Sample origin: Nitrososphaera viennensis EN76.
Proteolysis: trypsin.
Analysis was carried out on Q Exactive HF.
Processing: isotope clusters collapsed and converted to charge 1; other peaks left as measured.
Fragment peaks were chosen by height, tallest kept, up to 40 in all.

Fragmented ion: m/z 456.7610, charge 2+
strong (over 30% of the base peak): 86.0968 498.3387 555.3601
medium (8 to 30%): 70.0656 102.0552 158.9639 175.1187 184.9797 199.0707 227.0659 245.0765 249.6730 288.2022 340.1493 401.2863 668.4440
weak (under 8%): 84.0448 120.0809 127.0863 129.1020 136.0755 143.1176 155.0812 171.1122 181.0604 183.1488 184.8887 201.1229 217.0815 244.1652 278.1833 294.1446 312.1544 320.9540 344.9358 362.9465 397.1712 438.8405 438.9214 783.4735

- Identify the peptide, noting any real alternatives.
  EDLGPLLR (high)

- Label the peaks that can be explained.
  Imm-P at 70.0656, Imm-E-H2O at 84.0448, Imm-L/I at 86.0968, a1 at 102.0552, int. GP-CO at 127.0863, int. LG-CO at 143.1176, int. GP at 155.0812, int. LG at 171.1122, y1 at 175.1187, a2 at 217.0815, b2-H2O at 227.0659, b2 at 245.0765, y4(2+) at 249.6730, y5(2+) at 278.1833, y2 at 288.2022, b3-H2O at 340.1493, b4-H2O at 397.1712, y3 at 401.2863, y4 at 498.3387, y5 at 555.3601, y6 at 668.4440, y7 at 783.4735